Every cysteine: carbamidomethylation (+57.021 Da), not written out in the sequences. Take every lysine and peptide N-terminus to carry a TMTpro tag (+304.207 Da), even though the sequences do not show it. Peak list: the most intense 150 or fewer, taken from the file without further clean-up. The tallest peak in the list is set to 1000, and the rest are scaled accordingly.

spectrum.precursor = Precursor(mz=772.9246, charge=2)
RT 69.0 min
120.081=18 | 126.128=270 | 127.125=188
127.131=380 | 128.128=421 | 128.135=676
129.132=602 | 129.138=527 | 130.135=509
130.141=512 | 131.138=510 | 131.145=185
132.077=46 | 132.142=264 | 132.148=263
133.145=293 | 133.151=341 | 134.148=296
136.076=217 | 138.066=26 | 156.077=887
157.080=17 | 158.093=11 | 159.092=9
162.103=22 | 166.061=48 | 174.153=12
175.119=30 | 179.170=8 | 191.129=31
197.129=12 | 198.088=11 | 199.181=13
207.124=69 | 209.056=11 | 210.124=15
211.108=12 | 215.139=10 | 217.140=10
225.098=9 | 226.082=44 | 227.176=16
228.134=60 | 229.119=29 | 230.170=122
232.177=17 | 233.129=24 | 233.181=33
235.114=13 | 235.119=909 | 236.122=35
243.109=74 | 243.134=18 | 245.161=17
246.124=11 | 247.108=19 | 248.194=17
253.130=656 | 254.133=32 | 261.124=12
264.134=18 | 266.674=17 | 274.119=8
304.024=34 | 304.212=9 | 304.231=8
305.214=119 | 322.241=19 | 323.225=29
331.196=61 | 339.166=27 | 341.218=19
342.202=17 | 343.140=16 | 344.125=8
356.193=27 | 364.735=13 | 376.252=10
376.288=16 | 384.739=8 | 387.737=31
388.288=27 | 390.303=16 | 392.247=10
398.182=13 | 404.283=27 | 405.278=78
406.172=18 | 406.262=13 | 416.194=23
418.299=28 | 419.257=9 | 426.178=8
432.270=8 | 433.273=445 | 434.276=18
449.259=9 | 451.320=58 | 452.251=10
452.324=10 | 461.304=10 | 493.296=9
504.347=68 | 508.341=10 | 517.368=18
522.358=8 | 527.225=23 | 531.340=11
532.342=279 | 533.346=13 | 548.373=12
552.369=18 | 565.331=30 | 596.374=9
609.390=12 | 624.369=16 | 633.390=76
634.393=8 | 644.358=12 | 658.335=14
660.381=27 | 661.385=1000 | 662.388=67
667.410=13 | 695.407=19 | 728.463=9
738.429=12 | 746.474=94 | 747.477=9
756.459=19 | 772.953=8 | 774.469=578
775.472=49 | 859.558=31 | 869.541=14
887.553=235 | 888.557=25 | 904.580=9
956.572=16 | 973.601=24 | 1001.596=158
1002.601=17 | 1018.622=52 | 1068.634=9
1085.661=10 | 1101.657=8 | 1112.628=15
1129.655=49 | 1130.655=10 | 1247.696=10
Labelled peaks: {"156.08": "y1+ +H", "253.13": "y2+ +P", "416.19": "y3+ +Y", "433.27": "b1+ +Q", "532.34": "b2+ +V", "661.39": "b3+ +E", "887.55": "b5+ +IL", "1001.60": "b6+ +N", "1129.66": "b7+ +Q", "138.07": "y1-H2O+", "235.12": "y2-H2O+", "398.18": "y3-H2O+", "527.23": "y4-NH3+", "644.36": "b3-NH3+", "756.46": "b4-H2O+", "869.54": "b5-H2O+", "1112.63": "b7-NH3+", "405.28": "a1+", "504.35": "a2+", "633.39": "a3+", "859.56": "a5+", "973.60": "a6+", "1101.66": "a7+", "199.18": "IL-CO internal", "211.11": "VE-H2O internal", "215.14": "EI-CO internal", "227.18": "IL internal", "228.13": "LN internal", "229.12": "VE internal", "233.13": "YP-CO internal", "243.11": "NQ internal", "243.13": "EI internal", "261.12": "YP internal", "341.22": "ILN internal", "342.20": "VEI internal", "356.19": "LNQ internal", "406.17": "NQY internal", "136.08": "Imm-Y", "305.21": "tag ion", "126.13": "tag reporter", "127.13": "tag reporter", "127.13": "tag reporter", "128.13": "tag reporter", "128.14": "tag reporter", "129.13": "tag reporter", "129.14": "tag reporter", "130.14": "tag reporter", "130.14": "tag reporter", "131.14": "tag reporter", "131.15": "tag reporter", "132.14": "tag reporter", "132.15": "tag reporter", "133.15": "tag reporter", "133.15": "tag reporter", "134.15": "tag reporter", "157.08": "y1+ isotope", "236.12": "y2-H2O+ isotope", "254.13": "y2+ isotope", "434.28": "b1+ isotope", "533.35": "b2+ isotope", "634.39": "a3+ isotope", "662.39": "b3+ isotope", "888.56": "b5+ isotope", "1002.60": "b6+ isotope", "1130.66": "b7+ isotope"}
Peptide call: QVEILNQYPH (0.99)
Modified residues: only the fixed ones
Error: +1.8 ppm
Explained intensity: 84%
Cleavages seen: 8 of 9
Precursor neutral mass: 1543.835 Da
Specificity: one end was not made by the enzyme

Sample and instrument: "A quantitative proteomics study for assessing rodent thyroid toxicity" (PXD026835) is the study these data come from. Species: Rattus norvegicus. Experimental condition: strain: Wistar (RjHan:WI), male; material: liver; fraction: 1. For digestion, trypsin was used. Recorded with HCD fragmentation (instrument: Q Exactive HF).